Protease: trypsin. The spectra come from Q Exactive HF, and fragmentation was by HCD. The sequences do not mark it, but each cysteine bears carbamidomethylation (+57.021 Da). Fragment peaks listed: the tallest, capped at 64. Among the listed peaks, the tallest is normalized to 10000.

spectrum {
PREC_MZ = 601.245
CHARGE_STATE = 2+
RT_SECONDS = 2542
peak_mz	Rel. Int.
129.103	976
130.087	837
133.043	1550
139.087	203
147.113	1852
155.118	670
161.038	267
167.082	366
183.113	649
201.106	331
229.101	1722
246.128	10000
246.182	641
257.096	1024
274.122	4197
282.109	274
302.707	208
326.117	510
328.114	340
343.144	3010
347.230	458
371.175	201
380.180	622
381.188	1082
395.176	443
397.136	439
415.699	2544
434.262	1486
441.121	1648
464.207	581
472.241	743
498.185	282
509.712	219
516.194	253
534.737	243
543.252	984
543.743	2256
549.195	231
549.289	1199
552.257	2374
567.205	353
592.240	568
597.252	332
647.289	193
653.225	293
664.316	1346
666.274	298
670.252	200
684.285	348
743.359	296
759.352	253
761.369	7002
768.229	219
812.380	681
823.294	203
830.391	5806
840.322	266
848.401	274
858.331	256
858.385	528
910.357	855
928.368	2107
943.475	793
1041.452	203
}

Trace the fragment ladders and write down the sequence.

A precursor at m/z 601.245 with charge 2+ means a neutral mass of 1200.475 Da.

y ladder, read from the C-terminal end, beginning with water plus a proton (19.018):
y1 147.113: +128.095 = K
y2 246.182: +99.069 = V
y3 347.230: +101.048 = T
y4 434.262: +87.032 = S
y5 549.289: +115.027 = D
y6 664.316: +115.027 = D
y7 761.369: +97.053 = P
y8 928.368: +166.999 = S(+79.97)
y9 1041.452: +113.084 = L/I
From the final y ion to the whole peptide (MH+): 160.03 = C(+57.02)

b ladder from the N-terminus, baseline proton = 1.007:
b2 274.122: +273.115 = tentatively C(+57.02) + L/I, or S + W, order unknown
b3 441.121: +166.999 = S(+79.97)
b 768.229: +327.108 = unidentified residues

The assignment is CLS(+79.97)PDDSTVK, and calculation gives its mass as 1200.473 Da. Note that the steps do not separate L from I.

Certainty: 99%
What each peak is: {"129.103": "y1-H2O", "130.087": "y1-NH3", "133.043": "a1", "147.113": "y1", "246.128": "a2", "246.182": "y2", "274.122": "b2", "328.114": "internal PDD", "343.144": "b3-H3PO4", "347.230": "y3", "381.188": "y7²⁺", "415.699": "y8-H3PO4²⁺", "434.262": "y4", "441.121": "b3", "472.241": "y9-H3PO4²⁺", "516.194": "internal PDDST", "549.289": "y5", "552.257": "prec-H3PO4²⁺", "592.240": "prec-H2O²⁺", "647.289": "y6-NH3", "664.316": "y6", "670.252": "b6-H3PO4", "743.359": "y7-H2O", "761.369": "y7", "768.229": "b6", "830.391": "y8-H3PO4", "858.331": "b8-H3PO4", "910.357": "y8-H2O", "928.368": "y8", "943.475": "y9-H3PO4", "1041.452": "y9"}